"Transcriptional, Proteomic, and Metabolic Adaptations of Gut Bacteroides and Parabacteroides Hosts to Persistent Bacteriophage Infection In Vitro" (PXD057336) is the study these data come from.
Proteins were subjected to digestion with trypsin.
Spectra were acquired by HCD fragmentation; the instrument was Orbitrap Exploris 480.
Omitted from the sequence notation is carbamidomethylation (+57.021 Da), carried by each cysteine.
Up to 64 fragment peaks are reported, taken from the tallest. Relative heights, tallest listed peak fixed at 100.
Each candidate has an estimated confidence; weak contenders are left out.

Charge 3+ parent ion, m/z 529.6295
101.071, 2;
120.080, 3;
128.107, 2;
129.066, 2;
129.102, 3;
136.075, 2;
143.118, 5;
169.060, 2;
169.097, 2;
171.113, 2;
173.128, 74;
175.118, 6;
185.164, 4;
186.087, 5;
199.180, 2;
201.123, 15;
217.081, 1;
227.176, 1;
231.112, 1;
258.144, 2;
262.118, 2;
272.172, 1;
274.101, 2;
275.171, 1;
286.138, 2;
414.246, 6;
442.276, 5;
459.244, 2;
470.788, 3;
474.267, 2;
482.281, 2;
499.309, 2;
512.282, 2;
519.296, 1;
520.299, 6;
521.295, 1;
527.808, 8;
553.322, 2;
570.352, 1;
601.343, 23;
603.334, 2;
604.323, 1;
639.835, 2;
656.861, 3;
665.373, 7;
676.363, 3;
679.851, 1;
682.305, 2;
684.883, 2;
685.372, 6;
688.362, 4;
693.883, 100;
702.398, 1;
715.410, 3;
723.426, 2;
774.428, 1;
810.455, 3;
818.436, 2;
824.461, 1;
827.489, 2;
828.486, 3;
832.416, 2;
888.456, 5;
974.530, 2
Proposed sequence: SIGQFNLSGIAPARR, very high, 99%
Elemental formula: C69H115N23O20 | Explained intensity: 78% | Bond coverage: 9 of 14 | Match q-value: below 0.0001 | Stretches of unproven order: S1-I2, S8-I10, P12-R14
Identified fragments: 101.071 (Imm-Q) | 120.080 (Imm-F) | 143.118 (int IG-CO) | 169.097 (int AP) | 171.113 (int IG) | 173.128 (a2) | 175.118 (y1) | 186.087 (int GQ) | 201.123 (b2) | 258.144 (b3) | 262.118 (int FN) | 414.246 (y8 2+) | 470.788 (y9 2+) | 482.281 (y4-NH3) | 499.309 (y4) | 519.296 (y10-NH3 2+) | 527.808 (y10 2+) | 553.322 (y5-NH3) | 570.352 (y5) | 601.343 (y11 2+) | 656.861 (y12-NH3 2+) | 665.373 (y12 2+) | 684.883 (y13-H2O 2+) | 685.372 (y13-NH3 2+) | 693.883 (y13 2+) | 723.426 (y7-NH3) | 810.455 (y8-NH3) | 827.489 (y8)